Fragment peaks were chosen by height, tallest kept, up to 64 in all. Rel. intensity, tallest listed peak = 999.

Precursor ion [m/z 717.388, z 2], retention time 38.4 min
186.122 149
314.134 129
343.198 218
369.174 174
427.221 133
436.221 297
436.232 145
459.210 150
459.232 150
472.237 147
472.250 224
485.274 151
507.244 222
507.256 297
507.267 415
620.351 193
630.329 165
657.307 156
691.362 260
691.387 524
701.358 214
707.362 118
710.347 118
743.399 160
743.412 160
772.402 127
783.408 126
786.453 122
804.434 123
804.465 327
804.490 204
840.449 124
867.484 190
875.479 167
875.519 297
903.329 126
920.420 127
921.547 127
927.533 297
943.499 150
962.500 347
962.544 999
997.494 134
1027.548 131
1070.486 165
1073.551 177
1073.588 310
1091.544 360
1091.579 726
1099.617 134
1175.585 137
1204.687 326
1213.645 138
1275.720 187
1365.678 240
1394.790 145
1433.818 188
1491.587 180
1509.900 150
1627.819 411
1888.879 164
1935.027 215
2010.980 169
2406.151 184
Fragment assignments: y4 at 436.221 | y5 +A at 507.256 | y6 +I at 620.351 | y7 +A at 691.387 | y8 +I at 804.465 | y9 +A at 875.519 | y10 +S at 962.544 | y11 +E at 1091.579 | y12 +L at 1204.687 | y13 +A at 1275.720 | b4 at 343.198 | b5 +E at 472.237 | b7 +SA at 630.329 | b8 +I at 743.399 | b10 +AI at 927.533 | b12 +AT at 1099.617 | y8-H2O at 786.453 | y11-H2O at 1073.551
ID: TGALESAIAIATGKM
Confidence in the match: firm
Calculated mass: 1432.7596 Da
Protein: Pro-cathepsin H (CTSH, P09668)
Protein's organism: Homo sapiens
Residues the ladder does not order: T1-G2, G13-M15

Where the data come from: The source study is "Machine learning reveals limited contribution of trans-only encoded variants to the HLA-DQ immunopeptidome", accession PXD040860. This sample is of Homo sapiens origin. The peptides under study were measured in the absence of a protease digestion step. Run on TripleTOF 5600.